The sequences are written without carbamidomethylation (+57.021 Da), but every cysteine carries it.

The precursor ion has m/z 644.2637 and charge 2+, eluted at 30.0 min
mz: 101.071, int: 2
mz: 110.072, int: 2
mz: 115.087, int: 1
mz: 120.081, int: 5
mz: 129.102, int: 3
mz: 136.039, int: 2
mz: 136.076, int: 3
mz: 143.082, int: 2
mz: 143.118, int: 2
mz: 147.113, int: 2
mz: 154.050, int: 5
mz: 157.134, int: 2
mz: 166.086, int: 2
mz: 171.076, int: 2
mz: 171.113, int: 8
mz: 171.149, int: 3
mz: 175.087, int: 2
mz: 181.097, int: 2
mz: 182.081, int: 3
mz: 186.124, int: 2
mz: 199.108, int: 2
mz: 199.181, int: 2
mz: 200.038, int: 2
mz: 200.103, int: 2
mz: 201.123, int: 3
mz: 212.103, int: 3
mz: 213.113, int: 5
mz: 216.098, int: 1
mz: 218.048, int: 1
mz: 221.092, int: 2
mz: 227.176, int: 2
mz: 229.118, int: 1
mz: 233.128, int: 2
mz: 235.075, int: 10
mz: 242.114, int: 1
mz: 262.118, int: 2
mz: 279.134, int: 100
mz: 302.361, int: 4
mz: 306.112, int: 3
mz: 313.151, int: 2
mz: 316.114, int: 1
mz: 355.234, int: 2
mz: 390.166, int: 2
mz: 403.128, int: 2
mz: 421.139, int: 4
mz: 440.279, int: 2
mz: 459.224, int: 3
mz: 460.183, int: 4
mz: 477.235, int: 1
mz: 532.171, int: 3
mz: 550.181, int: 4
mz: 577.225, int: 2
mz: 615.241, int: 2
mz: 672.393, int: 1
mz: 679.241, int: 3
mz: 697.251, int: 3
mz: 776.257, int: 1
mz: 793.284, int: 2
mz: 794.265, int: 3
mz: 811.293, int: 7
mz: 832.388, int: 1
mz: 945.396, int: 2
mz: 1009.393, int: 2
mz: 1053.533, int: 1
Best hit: SM[+15.9949]ADEFNPTPY [confident]
PTMs: oxidation on M2; Mass error: +0.3 ppm; Matched intensity: 71%; Bonds covered: 8 of 10; Measured neutral mass: 1286.513 Da
Peaks accounted for:
m/z 182.081: y1
m/z 279.134: y2
m/z 477.235: y4
m/z 235.075: b2
m/z 306.112: b3
m/z 421.139: b4
m/z 550.181: b5
m/z 697.251: b6
m/z 811.293: b7
m/z 1009.393: b9
m/z 459.224: y4-H2O
m/z 171.076: b2-CH4SO
m/z 242.114: b3-CH4SO
m/z 403.128: b4-H2O
m/z 532.171: b5-H2O
m/z 679.241: b6-H2O
m/z 793.284: b7-H2O
m/z 794.265: b7-NH3
m/z 945.396: b9-CH4SO
m/z 171.113: int. PT-CO
m/z 181.097: int. PT-H2O
m/z 199.108: int. PT
m/z 212.103: int. NP
m/z 262.118: int. FN
m/z 313.151: int. NPT
m/z 316.114: int. ADE
m/z 120.081: imm(F)
m/z 136.076: imm(Y)

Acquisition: Sample organism: Legionella pneumophila. The sample was digested using trypsin. The mass spectrometer used was Q Exactive, with HCD as the fragmentation method.